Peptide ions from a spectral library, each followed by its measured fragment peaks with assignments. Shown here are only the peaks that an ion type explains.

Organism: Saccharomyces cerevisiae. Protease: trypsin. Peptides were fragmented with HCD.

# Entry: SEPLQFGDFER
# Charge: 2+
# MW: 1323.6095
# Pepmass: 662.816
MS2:
  101.072[22.16%] [imm(Q)]
  120.081[58.36%] [imm(F)]
  175.120[30.07%] [y1]
  189.088[18.53%] [a2]
  217.082[17.49%] [b2]
  320.125[13.50%] [FGD internal]
  339.204[26.48%] [PLQ internal]
  440.699[8.92%] [y7-H2O²⁺]
  451.232[21.49%] [y3]
  554.779[19.39%] [y9²⁺]
  623.287[44.65%] [y5]
  770.349[100.00%] [y6]
  881.390[32.14%] [y7-NH3]
  898.414[92.17%] [y7]
  1011.491[43.12%] [y8]
  1108.542[53.61%] [y9]
Confidence in the match: 0.99

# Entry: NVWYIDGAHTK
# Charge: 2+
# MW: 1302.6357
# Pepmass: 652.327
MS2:
  110.072[10.50%] [imm(H)]
  129.103[9.65%] [y1-H2O]
  136.076[100.00%] [imm(Y)]
  147.114[9.72%] [y1]
  159.092[60.06%] [imm(W)]
  186.124[25.07%] [a2]
  214.120[9.29%] [b2]
  400.201[6.32%] [b3]
  513.284[9.93%] [y5]
  628.309[6.32%] [y6]
  741.397[7.42%] [y7]
  904.460[14.55%] [y8]
  1090.547[9.43%] [y9]
Confidence in the match: 0.99

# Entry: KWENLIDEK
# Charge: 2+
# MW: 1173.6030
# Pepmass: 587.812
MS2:
  101.108[4.45%] [a1]
  102.056[4.61%] [imm(E)]
  129.103[100.00%] [y1-H2O]
  130.087[17.02%] [y1-NH3]
  147.114[39.99%] [y1]
  159.092[14.83%] [imm(W)]
  201.126[9.28%] [ID-CO internal]
  229.120[9.44%] [ID internal]
  258.146[38.06%] [y2-H2O]
  276.157[28.15%] [y2]
  298.156[12.90%] [b2-NH3]
  316.134[5.11%] [WE internal]
  357.178[4.35%] [ENL internal]
  391.185[17.25%] [y3]
  430.175[7.29%] [WEN internal]
  444.224[5.28%] [b3]
  504.269[10.38%] [y4]
  541.243[6.19%] [b4-NH3]
  543.262[8.09%] [WENL internal]
  558.269[4.17%] [b4]
  579.300[8.35%] [parent-NH3²⁺]
  617.349[4.95%] [y5]
  643.363[7.03%] [a5]
  654.326[7.68%] [b5-NH3]
  671.358[6.68%] [b5]
  731.400[16.76%] [y6]
  842.429[6.71%] [y7-H2O]
  860.443[27.34%] [y7]
  882.443[4.84%] [b7-NH3]
  899.470[20.90%] [b7]
  1046.521[40.67%] [y8]
Confidence in the match: 0.99

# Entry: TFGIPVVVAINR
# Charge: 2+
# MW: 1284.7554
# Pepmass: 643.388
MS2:
  120.081[15.43%] [imm(F)]
  175.120[8.61%] [y1]
  221.130[25.00%] [a2]
  249.124[27.42%] [b2]
  296.200[4.74%] [PVV internal]
  306.146[55.03%] [b3]
  572.353[7.03%] [y5]
  671.422[11.76%] [y6]
  867.544[100.00%] [y8]
  1037.651[8.14%] [y10]
Confidence in the match: 0.99

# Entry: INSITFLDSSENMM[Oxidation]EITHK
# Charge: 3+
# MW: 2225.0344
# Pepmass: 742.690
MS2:
  120.081[86.19%] [imm(F)]
  129.103[50.17%] [y1-H2O]
  130.087[23.62%] [y1-NH3]
  147.113[54.03%] [y1]
  200.141[24.49%] [a2]
  211.108[39.45%] [b2-NH3]
  228.134[98.56%] [b2]
  284.168[54.03%] [y2]
  297.158[100.00%] [b3-H2O]
  302.171[27.44%] [SIT internal]
  315.166[64.92%] [b3]
  385.222[76.23%] [y3]
  498.309[22.67%] [y4]
  609.341[22.92%] [y5-H2O]
  627.339[24.24%] [y5]
  659.335[22.52%] [b6-NH3]
  774.386[39.34%] [y6]
  775.844[20.38%] [y13²⁺]
  905.419[27.67%] [y7]
  1019.470[45.59%] [y8]
  1235.547[26.08%] [y10]
  1236.547[29.47%] [y10 iso1]
  1322.584[36.86%] [y11]
  1437.602[54.11%] [y12]
  1550.688[22.78%] [y13]
Confidence in the match: 0.95